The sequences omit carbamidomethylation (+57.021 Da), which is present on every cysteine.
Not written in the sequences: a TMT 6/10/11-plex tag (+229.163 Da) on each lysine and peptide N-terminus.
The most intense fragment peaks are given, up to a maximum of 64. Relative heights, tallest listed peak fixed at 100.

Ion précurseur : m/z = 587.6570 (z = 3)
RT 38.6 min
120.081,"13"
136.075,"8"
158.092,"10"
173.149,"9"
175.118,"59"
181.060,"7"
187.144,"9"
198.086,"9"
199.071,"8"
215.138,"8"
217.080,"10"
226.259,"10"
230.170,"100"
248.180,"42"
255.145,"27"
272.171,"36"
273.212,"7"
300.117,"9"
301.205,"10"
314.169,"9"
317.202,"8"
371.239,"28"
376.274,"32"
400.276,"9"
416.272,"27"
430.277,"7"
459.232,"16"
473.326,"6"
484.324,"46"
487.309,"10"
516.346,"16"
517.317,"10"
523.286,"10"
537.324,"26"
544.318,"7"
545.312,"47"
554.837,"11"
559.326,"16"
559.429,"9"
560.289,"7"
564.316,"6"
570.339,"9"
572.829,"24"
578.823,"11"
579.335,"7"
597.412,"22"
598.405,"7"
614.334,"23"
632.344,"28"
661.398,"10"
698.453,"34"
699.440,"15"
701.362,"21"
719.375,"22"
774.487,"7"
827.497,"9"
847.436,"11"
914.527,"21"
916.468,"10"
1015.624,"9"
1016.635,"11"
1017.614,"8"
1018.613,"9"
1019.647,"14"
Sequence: SVESSQSETLIVPR [very strong, 99%]
Mods: only the fixed ones
Monoisotopic mass: 1759.9519 Da
Mass error: -1.5 ppm
Intensity explained: 57%
Backbone bonds with an ion: 13 of 13
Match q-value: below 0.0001
Protein: Golgin subfamily A member 4 (GOLGA4, Q13439)
Position in protein: 1697-1710
Measured neutral mass: 1759.949 Da
Fragment matches: 158.09 y1-NH3+ | 175.12 y1+ | 187.14 TL-CO internal | 199.07 ES-H2O internal | 215.14 TL internal | 217.08 ES internal | 230.17 tag ion | 255.15 y2-NH3+ | 272.17 y2+ | 317.20 b1+ | 371.24 y3+ | 416.27 b2+ | 484.32 y4+ | 517.32 a3+ | 545.31 b3+ | 597.41 y5+ | 614.33 b4-H2O+ | 632.34 b4+ | 698.45 y6+ | 701.36 b5-H2O+ | 719.38 b5+ | 827.50 y7+ | 847.44 b6+ | 914.53 y8+

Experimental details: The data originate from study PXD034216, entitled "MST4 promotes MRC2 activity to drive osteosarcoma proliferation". Species of origin: Homo sapiens. Sample details: strain: SaOS-2; material: osteosarcoma cells; tmt mix: MST4 overexpression and empty vector control, three replicates each. The proteins had been digested by trypsin. Measured on Orbitrap Fusion (HCD).